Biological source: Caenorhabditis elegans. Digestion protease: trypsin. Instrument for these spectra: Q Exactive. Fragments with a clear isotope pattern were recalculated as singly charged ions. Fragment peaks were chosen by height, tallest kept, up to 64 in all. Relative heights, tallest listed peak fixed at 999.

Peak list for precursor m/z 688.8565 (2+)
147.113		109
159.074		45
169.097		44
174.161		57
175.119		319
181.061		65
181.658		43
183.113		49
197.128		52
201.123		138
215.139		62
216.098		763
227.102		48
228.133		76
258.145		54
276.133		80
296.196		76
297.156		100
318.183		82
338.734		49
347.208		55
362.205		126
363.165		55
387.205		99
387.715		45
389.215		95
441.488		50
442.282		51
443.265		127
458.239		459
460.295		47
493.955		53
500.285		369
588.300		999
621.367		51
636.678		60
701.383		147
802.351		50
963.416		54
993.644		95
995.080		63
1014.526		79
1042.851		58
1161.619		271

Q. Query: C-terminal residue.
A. Lysine [K].

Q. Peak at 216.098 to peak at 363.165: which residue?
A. The gap comes to 147.067. The residue that fits is phenylalanine (F), residue mass 147.068.

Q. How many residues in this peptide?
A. 12 residues in total.

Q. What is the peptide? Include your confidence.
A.
#1 SQFAELLPESQK | confident, 99%

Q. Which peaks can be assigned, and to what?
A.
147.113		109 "y1"
159.074		45 "?"
169.097		44 "?"
174.161		57 "?"
175.119		319 "?"
181.061		65 "?"
181.658		43 "?"
183.113		49 "?"
197.128		52 "?"
201.123		138 "?"
215.139		62 "?"
216.098		763 "b2"
227.102		48 "int. PE"
228.133		76 "?"
258.145		54 "y2-17"
276.133		80 "int. QF"
296.196		76 "?"
297.156		100 "?"
318.183		82 "?"
338.734		49 "?"
347.208		55 "?"
362.205		126 "y3"
363.165		55 "b3"
387.205		99 "?"
387.715		45 "?"
389.215		95 "?"
441.488		50 "?"
442.282		51 "?"
443.265		127 "?"
458.239		459 "?"
460.295		47 "?"
493.955		53 "?"
500.285		369 "?"
588.300		999 "y5"
621.367		51 "?"
636.678		60 "?"
701.383		147 "y6"
802.351		50 "?"
963.416		54 "?"
993.644		95 "?"
995.080		63 "?"
1014.526		79 "?"
1042.851		58 "?"
1161.619		271 "y10"